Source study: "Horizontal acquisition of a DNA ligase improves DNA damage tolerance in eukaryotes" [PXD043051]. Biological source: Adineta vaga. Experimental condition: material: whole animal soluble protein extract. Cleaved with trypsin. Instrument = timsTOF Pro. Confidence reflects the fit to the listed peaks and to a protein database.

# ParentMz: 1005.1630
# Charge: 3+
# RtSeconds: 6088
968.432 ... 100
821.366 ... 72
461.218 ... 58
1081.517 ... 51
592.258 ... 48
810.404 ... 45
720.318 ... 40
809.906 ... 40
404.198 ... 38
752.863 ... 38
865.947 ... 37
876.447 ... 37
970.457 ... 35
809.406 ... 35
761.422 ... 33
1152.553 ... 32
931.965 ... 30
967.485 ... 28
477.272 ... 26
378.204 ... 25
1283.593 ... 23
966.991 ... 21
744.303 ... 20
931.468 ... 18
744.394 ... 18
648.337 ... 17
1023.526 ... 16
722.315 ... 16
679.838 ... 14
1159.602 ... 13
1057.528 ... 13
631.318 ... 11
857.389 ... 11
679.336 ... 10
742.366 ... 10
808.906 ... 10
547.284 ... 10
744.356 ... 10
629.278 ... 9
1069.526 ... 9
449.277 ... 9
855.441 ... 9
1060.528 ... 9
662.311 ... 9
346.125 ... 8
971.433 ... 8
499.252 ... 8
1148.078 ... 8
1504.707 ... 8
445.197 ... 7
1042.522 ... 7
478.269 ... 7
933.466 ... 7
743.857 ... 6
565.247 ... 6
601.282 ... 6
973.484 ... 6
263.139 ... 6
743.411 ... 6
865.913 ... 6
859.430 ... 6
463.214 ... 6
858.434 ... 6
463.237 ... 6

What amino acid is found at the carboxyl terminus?
Lysine, written K.

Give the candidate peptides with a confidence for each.
* TLYVGNLDPSVSEELLMALFTQMGPC[Carbamidomethyl]K (near certain, 99%)

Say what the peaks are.
968.432 [y8] | 821.366 [y7] | 461.218 [y4] | 1081.517 [y9] | 592.258 [y5] | 720.318 [y6] | 404.198 [y3] | 876.447 [b8] | 761.422 [b7] | 1152.553 [y10] | 477.272 [b4] | 378.204 [b3] | 1283.593 [y11] | 744.394 [b7-NH3] | 648.337 [b6] | 1159.602 [b11] | 631.318 [b6-NH3] | 629.278 [internal PSVSEE] | 1069.526 [y19^2] | 449.277 [a4] | 1060.528 [b10] | 346.125 [internal SEE] | 1504.707 [b14] | 1042.522 [b10-H2O] | 263.139 [internal YV] | 743.411 [b7-H2O] | 859.430 [b8-NH3] | 858.434 [b8-H2O] | 463.237 [internal MALF]

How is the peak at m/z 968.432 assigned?
Identity of m/z 968.432: y8 - the last 8 residues (FTQMGPCK), charge 1+.

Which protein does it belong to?
RRM domain-containing protein (BJG266_LOCUS28762, A0A815LLQ5, Adineta steineri), residues 13 to 39 (not unique: other genes encoding it, 5).

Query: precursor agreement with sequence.
The m/z calculates to 1005.1622, so the error is +0.8 ppm.